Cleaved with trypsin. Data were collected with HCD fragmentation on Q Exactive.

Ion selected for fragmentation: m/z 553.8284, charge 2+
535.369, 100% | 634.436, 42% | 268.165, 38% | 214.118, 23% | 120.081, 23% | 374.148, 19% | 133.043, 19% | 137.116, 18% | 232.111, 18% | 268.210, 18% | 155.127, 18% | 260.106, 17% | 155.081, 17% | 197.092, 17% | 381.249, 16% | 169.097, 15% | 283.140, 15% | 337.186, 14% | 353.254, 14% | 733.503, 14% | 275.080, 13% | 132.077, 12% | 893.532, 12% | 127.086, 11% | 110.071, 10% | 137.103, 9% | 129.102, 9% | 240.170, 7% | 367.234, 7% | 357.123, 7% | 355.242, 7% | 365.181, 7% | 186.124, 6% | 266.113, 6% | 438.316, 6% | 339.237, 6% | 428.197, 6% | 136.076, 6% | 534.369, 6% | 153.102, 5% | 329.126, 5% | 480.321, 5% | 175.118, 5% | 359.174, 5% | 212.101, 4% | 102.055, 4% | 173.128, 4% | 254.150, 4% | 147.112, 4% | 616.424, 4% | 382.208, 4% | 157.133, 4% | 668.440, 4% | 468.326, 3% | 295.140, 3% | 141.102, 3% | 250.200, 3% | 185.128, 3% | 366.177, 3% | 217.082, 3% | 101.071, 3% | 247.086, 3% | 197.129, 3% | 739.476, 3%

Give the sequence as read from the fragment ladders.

A precursor at m/z 553.8284 with charge 2+ means a neutral mass of 1105.642 Da.

y series, reading in from the C-terminus, initial value water plus a proton (19.018):
y1 155.127: +136.109 = K(+8.01)
y2 268.210: +113.083 = L/I
y4 438.316: +170.106 = a gap (could be A + V, or G + L/I, in either order)
y5 535.369: +97.053 = P
y6 634.436: +99.067 = V
y7 733.503: +99.067 = V
y8 893.532: +160.029 = C(+57.02)
End of the y ladder to MH+: 213.12 = a gap (could be G + R, or N + V, in either order)

The b ladder begins at 1.007 (a proton) and is read from the N-terminus:
b2 214.118: +213.111 = a gap (could be G + R, or N + V, in either order)
b3 374.148: +160.030 = C(+57.02)

Sequence with mass gaps: {213.111}C[Carbamidomethyl]VVP{170.106}LK[Label:13C(6)15N(2)]. Any L could be I.

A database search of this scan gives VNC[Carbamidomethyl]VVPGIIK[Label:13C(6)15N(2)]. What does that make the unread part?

Gap 213.111 -> VN (213.111)
Gap 170.106 -> GI (170.106)
The peptide's calculated mass is 1105.641 Da.

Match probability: 0.99
Peak labels: imm. C(cam) at 133.043, y1-H2O at 137.116, y1 at 155.127, a2 at 186.124, b2-NH3 at 197.092, b2 at 214.118, y2-H2O at 250.200, int(VPG) at 254.150, int(PGI) at 268.165, y2 at 268.210, b3-NH3 at 357.123, int(C[Carbamidomethyl]VV) at 359.174, int(VPGI) at 367.234, b3 at 374.148, int(PGII) at 381.249, y4 at 438.316, y5 at 535.369, y6 at 634.436, y7 at 733.503, y8 at 893.532